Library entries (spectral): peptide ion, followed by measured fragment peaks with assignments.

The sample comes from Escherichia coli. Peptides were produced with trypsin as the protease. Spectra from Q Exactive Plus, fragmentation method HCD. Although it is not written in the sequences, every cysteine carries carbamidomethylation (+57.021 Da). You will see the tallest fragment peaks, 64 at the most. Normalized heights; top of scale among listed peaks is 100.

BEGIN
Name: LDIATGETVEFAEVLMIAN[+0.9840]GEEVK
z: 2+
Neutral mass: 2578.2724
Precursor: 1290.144
M/Z & Relative & assignment \\
201.123 & 10 & a2 \\
229.118 & 20 & b2 \\
246.182 & 9 & y2 \\
288.118 & 7 & int. TGE \\
300.156 & 8 & int. DIA \\
330.164 & 7 & int. ETV \\
342.202 & 25 & b3 \\
375.225 & 6 & y3 \\
383.193 & 19 &  \\
385.245 & 6 & a4 \\
401.204 & 27 & int. DIAT \\
413.241 & 10 & b4 \\
440.213 & 8 &  \\
470.223 & 7 &  \\
496.278 & 8 & b5-18 \\
514.287 & 21 & b5 \\
559.268 & 8 &  \\
561.287 & 58 & y5 \\
587.264 & 8 &  \\
599.271 & 6 &  \\
636.337 & 7 &  \\
670.306 & 7 &  \\
672.364 & 8 &  \\
675.325 & 7 &  \\
676.315 & 42 & y6 \\
682.346 & 8 & b7-18 \\
688.311 & 8 &  \\
700.356 & 18 & b7 \\
746.368 & 35 &  \\
747.352 & 100 & y7 \\
769.376 & 6 &  \\
773.403 & 6 & a8 \\
783.387 & 32 & b8-18 \\
801.403 & 10 & b8 \\
835.388 & 7 &  \\
859.446 & 8 &  \\
860.434 & 47 & y8 \\
882.456 & 20 & b9-18 \\
900.463 & 8 & b9 \\
990.496 & 19 &  \\
991.482 & 75 & y9 \\
1029.503 & 19 & b10 \\
1063.495 & 8 &  \\
1103.578 & 17 &  \\
1104.557 & 61 & y10 \\
1158.579 & 9 & b11-18 \\
1176.558 & 10 & b11 \\
1203.631 & 39 & y11 \\
1229.627 & 8 & b12-18 \\
1247.613 & 9 & b12 \\
1332.672 & 67 & y12 \\
1376.651 & 8 & b13 \\
1402.726 & 8 &  \\
1403.713 & 78 & y13 \\
1467.704 & 6 &  \\
1550.772 & 64 & y14 \\
1661.813 & 9 & y15-18 \\
1678.832 & 7 &  \\
1679.824 & 82 & y15 \\
1778.878 & 34 & y16 \\
1879.929 & 47 & y17 \\
2066.026 & 30 & y19 \\
2066.992 & 20 &  \\
2168.073 & 7 &  \\
END
How sure: almost certain